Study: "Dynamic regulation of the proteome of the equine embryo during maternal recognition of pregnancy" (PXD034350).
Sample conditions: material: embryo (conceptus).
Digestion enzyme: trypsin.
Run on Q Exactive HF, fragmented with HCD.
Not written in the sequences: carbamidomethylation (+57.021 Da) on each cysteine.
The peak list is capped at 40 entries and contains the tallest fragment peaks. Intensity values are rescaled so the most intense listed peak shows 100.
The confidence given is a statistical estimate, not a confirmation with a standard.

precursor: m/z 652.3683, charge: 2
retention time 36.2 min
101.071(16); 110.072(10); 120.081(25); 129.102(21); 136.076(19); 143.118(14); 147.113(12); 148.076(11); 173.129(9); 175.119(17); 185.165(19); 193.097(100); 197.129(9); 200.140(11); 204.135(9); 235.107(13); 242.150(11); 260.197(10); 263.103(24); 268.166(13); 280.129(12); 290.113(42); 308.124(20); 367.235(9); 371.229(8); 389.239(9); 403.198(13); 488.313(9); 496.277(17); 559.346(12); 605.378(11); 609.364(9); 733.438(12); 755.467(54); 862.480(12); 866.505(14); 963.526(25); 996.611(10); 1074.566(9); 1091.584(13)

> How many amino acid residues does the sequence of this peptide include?
11 amino acid residues.

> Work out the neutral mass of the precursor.
1302.722 Da, found by subtracting 1.00728 from the m/z and multiplying the difference by 2.

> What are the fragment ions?
175.119 y1 | 605.378 y5 | 733.438 y6 | 862.480 y7 | 963.526 y8 | 1091.584 y9 | 1074.566 y9-NH3 | 185.165 a2 | 101.071 imm(Q) | 120.081 imm(F)

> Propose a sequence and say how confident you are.
VLQTEQGLLFR
Posterior probability: 0.90

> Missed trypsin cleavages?
No, none.